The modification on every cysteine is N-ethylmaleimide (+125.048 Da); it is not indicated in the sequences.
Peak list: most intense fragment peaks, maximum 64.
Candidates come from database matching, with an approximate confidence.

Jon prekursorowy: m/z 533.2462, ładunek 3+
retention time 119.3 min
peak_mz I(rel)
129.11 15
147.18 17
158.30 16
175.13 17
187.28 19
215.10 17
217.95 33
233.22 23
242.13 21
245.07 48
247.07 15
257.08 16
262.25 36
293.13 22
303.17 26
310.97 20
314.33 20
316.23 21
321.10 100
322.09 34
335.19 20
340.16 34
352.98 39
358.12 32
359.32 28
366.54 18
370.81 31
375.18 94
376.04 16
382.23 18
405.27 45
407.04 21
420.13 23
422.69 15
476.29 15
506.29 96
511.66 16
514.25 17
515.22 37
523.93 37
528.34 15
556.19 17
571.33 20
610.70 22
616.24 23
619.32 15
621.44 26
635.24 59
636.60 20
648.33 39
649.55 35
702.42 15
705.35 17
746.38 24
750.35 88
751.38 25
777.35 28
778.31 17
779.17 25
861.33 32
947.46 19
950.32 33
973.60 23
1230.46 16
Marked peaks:
- y1, 175.13
- y2, 262.25
- y3, 375.18
- y4, 506.29
- y5, 635.24
- y6, 750.35
- y8, 950.32
- b2, 321.10
- b3, 420.13
- b5, 648.33
- b6, 777.35
- b2-H2O, 303.17
- b4-H2O, 515.22
- a2, 293.13
- y3 M+1, 376.04
- y6 M+1, 751.38
- b6 M+1, 778.31
Call: (ac)-MFVLDEADEMLSR (80%); something else (20%)
Precursor neutral mass: 1596.717 Da

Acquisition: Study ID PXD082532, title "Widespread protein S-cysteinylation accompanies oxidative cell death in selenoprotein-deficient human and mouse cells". The study's record names Homo sapiens and Mus musculus. The sample: extract: in-gel tryptic digest. The digest was prepared with trypsin. Spectra were recorded on Orbitrap Fusion Lumos using HCD fragmentation. Expect fragment mass errors of up to 0.5 m/z.